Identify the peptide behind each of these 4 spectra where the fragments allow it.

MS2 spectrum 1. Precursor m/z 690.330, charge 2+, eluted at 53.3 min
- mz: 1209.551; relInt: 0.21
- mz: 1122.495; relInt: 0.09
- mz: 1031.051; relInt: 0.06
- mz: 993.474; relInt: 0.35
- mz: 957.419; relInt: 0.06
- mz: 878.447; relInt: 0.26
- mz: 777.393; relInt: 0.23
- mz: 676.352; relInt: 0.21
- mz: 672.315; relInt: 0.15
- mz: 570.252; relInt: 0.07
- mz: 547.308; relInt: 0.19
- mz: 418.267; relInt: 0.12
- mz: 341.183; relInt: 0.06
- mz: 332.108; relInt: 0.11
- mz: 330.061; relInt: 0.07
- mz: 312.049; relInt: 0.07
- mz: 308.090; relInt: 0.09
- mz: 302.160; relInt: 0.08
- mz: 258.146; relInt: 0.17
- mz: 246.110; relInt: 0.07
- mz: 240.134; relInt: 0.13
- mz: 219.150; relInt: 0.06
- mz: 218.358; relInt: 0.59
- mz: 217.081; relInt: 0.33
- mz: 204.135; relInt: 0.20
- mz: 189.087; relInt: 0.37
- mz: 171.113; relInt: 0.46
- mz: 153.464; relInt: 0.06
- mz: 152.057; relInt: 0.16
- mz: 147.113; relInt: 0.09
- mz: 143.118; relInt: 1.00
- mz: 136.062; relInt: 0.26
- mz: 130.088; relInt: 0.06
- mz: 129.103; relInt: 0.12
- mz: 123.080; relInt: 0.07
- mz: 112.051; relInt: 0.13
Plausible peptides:
#1 GLSEDTTEE[+57.0215]TLK | low
Measured neutral mass: 1378.645 Da
Ions assigned: 129.103 (y1-H2O), 130.088 (y1-NH3), 143.118 (a2), 147.113 (y1), 171.113 (b2), 189.087 (int. SE-CO), 217.081 (int. SE), 240.134 (b3-H2O), 258.146 (b3), 332.108 (int. SED), 547.308 (y4), 676.352 (y5), 777.393 (y6), 878.447 (y7), 993.474 (y8), 1209.551 (y10)

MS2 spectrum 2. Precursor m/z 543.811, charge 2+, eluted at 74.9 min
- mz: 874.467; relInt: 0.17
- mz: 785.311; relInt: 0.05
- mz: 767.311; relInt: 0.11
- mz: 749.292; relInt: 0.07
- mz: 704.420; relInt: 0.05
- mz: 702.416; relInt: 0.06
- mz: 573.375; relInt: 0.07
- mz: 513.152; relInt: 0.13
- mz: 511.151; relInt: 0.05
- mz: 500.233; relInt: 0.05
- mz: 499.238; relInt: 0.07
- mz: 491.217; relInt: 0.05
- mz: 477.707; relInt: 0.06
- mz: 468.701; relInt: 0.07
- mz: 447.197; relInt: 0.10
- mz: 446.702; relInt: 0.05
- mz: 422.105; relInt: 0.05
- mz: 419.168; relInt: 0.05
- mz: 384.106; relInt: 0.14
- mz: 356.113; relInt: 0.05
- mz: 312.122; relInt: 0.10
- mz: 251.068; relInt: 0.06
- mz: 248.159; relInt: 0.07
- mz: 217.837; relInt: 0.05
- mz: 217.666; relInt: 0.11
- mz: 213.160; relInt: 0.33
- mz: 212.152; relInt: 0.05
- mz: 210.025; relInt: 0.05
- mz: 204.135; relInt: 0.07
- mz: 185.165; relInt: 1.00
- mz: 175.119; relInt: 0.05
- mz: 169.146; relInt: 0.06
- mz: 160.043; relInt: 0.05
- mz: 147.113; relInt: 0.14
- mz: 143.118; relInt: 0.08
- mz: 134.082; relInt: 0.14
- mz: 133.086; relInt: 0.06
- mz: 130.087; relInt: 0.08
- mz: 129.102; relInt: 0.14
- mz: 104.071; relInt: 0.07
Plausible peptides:
#1 VLD[+57.0215]ELTLAR | moderate
Measured neutral mass: 1085.607 Da
Ions assigned: 175.119 (y1), 185.165 (a2), 213.160 (b2), 573.375 (y5), 702.416 (y6), 874.467 (y7)

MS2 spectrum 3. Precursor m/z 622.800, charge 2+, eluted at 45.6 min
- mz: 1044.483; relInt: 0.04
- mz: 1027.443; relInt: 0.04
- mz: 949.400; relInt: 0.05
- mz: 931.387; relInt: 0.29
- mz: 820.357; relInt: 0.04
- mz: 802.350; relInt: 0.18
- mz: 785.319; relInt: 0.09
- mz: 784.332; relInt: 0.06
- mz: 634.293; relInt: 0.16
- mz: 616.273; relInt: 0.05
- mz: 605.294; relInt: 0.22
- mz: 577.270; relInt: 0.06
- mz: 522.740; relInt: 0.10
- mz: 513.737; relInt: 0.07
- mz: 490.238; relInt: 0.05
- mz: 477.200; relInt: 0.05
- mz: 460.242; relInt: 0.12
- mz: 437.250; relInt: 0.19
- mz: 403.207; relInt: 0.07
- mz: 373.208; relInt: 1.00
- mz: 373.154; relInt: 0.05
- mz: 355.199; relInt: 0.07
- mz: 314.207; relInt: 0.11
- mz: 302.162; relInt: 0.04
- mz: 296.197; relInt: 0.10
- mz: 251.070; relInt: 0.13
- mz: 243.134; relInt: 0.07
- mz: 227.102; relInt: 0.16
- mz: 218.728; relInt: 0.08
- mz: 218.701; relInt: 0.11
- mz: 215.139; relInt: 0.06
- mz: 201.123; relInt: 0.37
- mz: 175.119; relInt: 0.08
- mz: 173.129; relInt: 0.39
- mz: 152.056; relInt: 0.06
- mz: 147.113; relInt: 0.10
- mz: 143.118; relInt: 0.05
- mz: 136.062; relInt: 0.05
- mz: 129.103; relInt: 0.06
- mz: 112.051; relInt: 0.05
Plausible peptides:
#1 SLLEGE[-18.0106]GSSGGGGR | high
Mods: dehydration on E6
Calculated mass: 1243.5793 Da
Intensity explained: 48%
Measured neutral mass: 1243.585 Da
Stretches of unproven order: S1-L2, G5-E6
Ions assigned: 173.129 (a2), 175.119 (y1), 201.123 (b2), 215.139 (int. LE-CO), 243.134 (int. LE), 296.197 (b3-H2O), 314.207 (b3), 403.207 (y5), 490.238 (y6), 513.737 (y12-H2O++), 522.740 (y12++), 577.270 (y7), 616.273 (y8-H2O), 634.293 (y8), 784.332 (y10-H2O), 785.319 (y10-NH3), 802.350 (y10), 931.387 (y11), 1027.443 (y12-NH3), 1044.483 (y12)

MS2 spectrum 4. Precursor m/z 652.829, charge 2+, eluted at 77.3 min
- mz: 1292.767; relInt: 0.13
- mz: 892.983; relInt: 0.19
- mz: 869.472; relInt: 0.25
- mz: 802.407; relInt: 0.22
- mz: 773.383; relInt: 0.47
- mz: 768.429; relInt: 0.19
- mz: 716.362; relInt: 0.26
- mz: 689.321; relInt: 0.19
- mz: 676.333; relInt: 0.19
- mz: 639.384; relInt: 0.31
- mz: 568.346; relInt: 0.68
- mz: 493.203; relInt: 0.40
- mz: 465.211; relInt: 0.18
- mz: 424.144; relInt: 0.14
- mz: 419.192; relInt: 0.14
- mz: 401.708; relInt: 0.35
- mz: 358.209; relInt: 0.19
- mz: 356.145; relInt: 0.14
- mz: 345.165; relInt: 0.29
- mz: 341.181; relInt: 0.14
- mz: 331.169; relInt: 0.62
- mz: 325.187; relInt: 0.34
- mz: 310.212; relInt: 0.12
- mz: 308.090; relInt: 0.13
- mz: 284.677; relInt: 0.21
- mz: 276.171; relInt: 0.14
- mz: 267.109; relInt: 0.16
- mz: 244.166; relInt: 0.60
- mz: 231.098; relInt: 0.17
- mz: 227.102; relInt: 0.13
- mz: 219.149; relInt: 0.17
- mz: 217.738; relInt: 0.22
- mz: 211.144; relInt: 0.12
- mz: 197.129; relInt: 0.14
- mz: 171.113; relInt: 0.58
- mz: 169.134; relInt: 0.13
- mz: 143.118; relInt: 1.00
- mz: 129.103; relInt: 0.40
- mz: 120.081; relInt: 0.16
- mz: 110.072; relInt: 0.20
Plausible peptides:
#1 VFDGIPPPYD[+57.0215]K | very low
Measured neutral mass: 1303.643 Da
Ions assigned: 120.081 (imm(F)), 129.103 (y1-H2O), 219.149 (a2), 419.192 (b4), 676.333 (y5), 773.383 (y6)

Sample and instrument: Sample organism: Homo sapiens. Enzyme used for proteolysis: trypsin. Precursors were fragmented using HCD; instrument: Q Exactive HF.